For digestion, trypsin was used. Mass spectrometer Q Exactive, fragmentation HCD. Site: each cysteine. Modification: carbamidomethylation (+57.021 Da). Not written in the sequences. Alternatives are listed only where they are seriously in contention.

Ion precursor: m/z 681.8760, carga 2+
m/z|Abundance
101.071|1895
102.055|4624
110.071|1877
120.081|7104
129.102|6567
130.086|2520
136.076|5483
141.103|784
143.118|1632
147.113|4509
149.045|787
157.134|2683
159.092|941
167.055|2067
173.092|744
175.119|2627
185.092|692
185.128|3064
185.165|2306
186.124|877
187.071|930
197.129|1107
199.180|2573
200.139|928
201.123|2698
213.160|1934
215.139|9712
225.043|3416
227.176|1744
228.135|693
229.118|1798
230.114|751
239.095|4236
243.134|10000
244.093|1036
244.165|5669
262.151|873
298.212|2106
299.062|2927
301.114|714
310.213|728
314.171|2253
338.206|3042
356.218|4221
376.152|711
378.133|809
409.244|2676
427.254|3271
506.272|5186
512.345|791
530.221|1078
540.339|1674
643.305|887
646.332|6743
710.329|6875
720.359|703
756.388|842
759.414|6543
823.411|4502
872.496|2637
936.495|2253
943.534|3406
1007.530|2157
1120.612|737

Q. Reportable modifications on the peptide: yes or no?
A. Yes, record oxidation on M8.

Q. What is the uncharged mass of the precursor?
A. (m/z − 1.00728) × 2 = 1361.737 Da.

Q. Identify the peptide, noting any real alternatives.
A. ELLALLGM[+15.9949]PFSR 99%

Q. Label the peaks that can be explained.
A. b2 at 243.13; a2 at 215.14; immonium F at 120.08; y6 at 710.33; y6-CH4SO at 646.33; y7-CH4SO at 759.41; y4 at 506.27; a1 at 102.06; y7 at 823.41; b3 at 356.22; y9-CH4SO at 943.53; b4 at 427.25; int LA at 185.13; b3-H2O at 338.21; int LA-CO at 157.13; b4-H2O at 409.24; y8-CH4SO at 872.50; y1 at 175.12; int LL-CO at 199.18; y8 at 936.50; y9 at 1007.53; int LLA at 298.21; int LL at 227.18; b5 at 540.34; y2 at 262.15; a5 at 512.35; y10 at 1120.61

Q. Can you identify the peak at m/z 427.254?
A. It is b4 at m/z 427.254: the first 4 residues (ELLA), charge 1+.

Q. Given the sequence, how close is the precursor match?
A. theoretical_mz=681.8761; error=-0.2 ppm.

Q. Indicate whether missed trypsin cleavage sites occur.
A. The peptide contains none.

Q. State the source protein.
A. Large ribosomal subunit protein uL5 (rplE, L7VVJ5, Thermoclostridium stercorarium), residues 168 to 179.